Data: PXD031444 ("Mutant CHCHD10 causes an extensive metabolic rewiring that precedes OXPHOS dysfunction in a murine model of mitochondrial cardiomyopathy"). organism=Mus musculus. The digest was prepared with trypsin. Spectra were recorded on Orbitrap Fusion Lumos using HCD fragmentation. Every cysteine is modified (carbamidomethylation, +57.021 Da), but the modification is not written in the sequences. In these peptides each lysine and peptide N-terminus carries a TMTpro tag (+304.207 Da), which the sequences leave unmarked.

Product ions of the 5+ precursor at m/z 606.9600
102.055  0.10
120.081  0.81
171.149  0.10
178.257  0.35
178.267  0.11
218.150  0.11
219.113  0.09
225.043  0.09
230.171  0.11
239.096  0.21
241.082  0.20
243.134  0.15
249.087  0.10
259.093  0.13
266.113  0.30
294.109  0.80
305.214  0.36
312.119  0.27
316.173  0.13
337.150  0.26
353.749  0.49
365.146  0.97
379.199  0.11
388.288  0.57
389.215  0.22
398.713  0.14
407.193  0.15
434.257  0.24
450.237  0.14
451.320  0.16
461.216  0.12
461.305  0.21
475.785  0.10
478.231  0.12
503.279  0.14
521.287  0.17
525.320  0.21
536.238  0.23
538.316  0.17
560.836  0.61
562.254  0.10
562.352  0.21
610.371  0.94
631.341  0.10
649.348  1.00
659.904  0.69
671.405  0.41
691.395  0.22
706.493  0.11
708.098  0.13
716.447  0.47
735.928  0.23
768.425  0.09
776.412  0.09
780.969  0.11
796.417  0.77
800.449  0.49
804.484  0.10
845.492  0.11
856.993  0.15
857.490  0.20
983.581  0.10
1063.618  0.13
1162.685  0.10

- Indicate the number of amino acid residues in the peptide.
  Length: 18 residues.

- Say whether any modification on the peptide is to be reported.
  Modifications to report: none.

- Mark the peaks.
  102.055	imm E
120.081	imm F
241.082	EE-H2O internal
243.134	EL internal
259.093	EE internal
305.214	cleaved tag
353.749	y3(2+)
434.257	b1
451.320	y1
475.785	y5(2+)
503.279	b2-H2O
521.287	b2
525.320	y6(2+)
560.836	y7(2+)
562.352	KE internal
610.371	y8(2+)
631.341	b3-H2O
649.348	b3
659.904	y9(2+)
671.405	b6(2+)
691.395	KEE internal
706.493	y3
708.098	y13(3+)
716.447	y10(2+)
735.928	b7(2+)
768.425	a4
780.969	y11(2+)
796.417	b4
800.449	b8(2+)
804.484	y4-NH3
845.492	y12(2+)
856.993	b9(2+)
857.490	b9(2+)+i

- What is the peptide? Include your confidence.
  ESQFLKEELVVAVEDVRK
Certainty: 0.99

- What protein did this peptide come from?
  Catenin alpha-1 (Ctnna1, P26231), residues 82 to 99.